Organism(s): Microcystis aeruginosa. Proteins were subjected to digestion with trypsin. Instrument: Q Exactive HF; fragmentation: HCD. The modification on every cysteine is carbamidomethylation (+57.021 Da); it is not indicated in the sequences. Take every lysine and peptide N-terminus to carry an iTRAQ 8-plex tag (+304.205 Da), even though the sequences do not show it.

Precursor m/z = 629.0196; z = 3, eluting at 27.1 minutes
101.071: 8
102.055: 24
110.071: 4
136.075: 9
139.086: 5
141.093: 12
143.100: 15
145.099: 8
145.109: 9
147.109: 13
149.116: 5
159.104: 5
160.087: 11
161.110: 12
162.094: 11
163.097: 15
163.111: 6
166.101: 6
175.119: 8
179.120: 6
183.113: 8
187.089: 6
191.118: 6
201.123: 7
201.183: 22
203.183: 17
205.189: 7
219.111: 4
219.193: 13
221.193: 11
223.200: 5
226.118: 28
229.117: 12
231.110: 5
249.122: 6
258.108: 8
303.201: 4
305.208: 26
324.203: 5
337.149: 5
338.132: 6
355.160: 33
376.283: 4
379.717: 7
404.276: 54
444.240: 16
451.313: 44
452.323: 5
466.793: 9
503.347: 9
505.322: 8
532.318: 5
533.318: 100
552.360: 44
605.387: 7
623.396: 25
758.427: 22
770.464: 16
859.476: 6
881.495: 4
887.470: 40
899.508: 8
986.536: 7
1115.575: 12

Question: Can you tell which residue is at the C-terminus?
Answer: K = lysine.

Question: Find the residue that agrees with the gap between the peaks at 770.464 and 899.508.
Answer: Difference 129.044, in line with glutamate (E) (residue mass 129.043).

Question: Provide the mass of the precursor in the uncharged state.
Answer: 1884.037 Da, i.e. (m/z − 1.00728) × 3.

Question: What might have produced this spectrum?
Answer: VEPQEVEFATK
P(correct): 99%

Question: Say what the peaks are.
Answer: 533.32 is b2, 404.28 is b1, 552.36 is y2, 451.31 is y1, 887.47 is b5, 355.16 is internal EPQ, 226.12 is internal PQ, 305.21 is cleaved tag, 623.40 is y3, 102.06 is immonium E, 758.43 is b4, 770.46 is y4, 229.12 is internal EV, 1115.58 is b7, 258.11 is internal QE, 505.32 is a2, 101.07 is immonium Q, 899.51 is y5, 201.12 is internal EV-CO, 986.54 is b6, 605.39 is y3-H2O, 191.12 is internal FA-CO, 859.48 is a5, 337.15 is internal EPQ-H2O, 376.28 is a1, 881.50 is y5-H2O, 219.11 is internal FA

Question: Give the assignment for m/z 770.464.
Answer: The ion observed at m/z 770.464 is y4. It represents the last 4 residues (FATK), charge 1+.